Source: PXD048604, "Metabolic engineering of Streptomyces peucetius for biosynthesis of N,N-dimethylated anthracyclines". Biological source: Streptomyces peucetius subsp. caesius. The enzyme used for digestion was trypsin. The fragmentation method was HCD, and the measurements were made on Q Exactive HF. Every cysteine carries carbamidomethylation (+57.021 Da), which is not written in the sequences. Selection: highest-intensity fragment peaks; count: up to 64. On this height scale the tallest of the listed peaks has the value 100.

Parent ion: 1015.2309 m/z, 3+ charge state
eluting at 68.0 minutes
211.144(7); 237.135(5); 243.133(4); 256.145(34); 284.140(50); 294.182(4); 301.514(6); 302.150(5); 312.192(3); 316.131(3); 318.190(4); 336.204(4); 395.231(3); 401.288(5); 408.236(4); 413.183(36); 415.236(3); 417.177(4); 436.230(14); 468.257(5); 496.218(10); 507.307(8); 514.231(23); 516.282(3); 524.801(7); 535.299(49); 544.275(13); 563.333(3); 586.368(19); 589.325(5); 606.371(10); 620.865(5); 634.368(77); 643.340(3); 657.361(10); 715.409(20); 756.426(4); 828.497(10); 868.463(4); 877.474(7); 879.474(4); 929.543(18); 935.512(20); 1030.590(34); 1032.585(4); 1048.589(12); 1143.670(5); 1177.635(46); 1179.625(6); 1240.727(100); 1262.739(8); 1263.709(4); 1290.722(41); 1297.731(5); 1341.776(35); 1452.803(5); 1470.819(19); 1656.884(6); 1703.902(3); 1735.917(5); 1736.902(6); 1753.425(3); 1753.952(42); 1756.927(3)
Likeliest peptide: AGAVHVVPFGLEIPWETPITTIEGQLLR
ID confidence: 70%
Runners-up: AGAVHVVPFGLEIPWETPITTIEGQILR [25%]
Peak assignments for the leading candidate: 211.144 IP internal | 237.135 VH internal | 243.133 LE internal | 256.145 PW-CO internal | 284.140 PW internal | 294.182 TPI-H2O internal | 302.150 PFG internal | 312.192 TPI internal | 316.131 WE internal | 336.204 VHV internal | 401.288 y3 | 408.236 a5 | 413.183 PWE internal | 415.236 PFGL internal | 417.177 WET internal | 436.230 b5 | 468.257 b10++ | 507.307 a6 | 514.231 PWET internal | 524.801 b11++ | 535.299 b6 | 544.275 PFGLE internal | 563.333 y10-H2O++ | 586.368 y5 | 589.325 b12++ | 606.371 a7 | 620.865 y11++ | 634.368 b7 | 657.361 PFGLEI internal | 715.409 y6 | 828.497 y7 | 877.474 y15++ | 929.543 y8 | 935.512 b10 | 1030.590 y9 | 1048.589 b11 | 1143.670 y10 | 1177.635 b12 | 1240.727 y11 | 1290.722 b13 | 1341.776 y12 | 1452.803 y13-H2O | 1470.819 y13 | 1656.884 y14 | 1753.952 y15